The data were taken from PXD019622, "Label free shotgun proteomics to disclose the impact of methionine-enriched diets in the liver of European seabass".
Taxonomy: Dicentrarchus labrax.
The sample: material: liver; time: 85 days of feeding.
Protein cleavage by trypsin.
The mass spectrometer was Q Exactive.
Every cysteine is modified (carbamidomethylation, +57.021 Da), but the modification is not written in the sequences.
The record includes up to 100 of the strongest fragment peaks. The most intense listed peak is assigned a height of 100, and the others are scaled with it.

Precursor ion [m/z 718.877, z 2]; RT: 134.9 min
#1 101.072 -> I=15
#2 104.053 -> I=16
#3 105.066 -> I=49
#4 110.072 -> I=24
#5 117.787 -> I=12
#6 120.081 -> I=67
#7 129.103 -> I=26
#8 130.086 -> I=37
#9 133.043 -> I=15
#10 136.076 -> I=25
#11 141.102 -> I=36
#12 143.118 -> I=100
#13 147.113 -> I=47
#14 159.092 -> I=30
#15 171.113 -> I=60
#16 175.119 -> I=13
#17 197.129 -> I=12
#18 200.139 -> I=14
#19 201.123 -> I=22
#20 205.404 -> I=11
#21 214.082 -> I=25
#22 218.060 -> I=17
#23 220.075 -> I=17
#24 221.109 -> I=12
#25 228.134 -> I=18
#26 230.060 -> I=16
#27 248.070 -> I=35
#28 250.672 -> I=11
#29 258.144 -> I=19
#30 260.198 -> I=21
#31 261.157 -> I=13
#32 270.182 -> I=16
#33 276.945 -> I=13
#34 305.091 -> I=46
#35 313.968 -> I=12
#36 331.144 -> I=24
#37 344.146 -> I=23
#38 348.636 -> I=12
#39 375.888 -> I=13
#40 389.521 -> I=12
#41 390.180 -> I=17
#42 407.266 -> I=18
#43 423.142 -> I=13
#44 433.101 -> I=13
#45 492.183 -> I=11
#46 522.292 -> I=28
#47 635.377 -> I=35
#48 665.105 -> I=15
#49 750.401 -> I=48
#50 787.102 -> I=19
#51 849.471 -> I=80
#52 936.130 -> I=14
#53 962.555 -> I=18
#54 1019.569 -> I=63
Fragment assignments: {"147.113": "y1+ +K", "260.198": "y2+ +L", "407.266": "y3+ +F", "522.292": "y4+ +D", "635.377": "y5+ +L", "750.401": "y6+ +D", "849.471": "y7+ +V", "962.555": "y8+ +L", "1019.569": "y9+ +G", "171.113": "b2+ +GI", "258.144": "b3+ +S", "129.103": "y1-H2O+", "130.086": "y1-NH3+", "143.118": "a2+", "201.123": "int. IS", "218.060": "int. CG", "220.075": "int. SC-CO", "230.060": "int. SC-H2O", "248.070": "int. SC", "261.157": "int. FL", "270.182": "int. GLV", "305.091": "int. SCG", "331.144": "int. CGL", "344.146": "int. DLD", "120.081": "imm(F)", "133.043": "imm(C(cam))"}
Likeliest peptide: GISCGLVDLDFLK - firm
Explained intensity: 65%
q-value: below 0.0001
Neutral mass: 1435.739 Da
Stretches of unproven order: G1-I2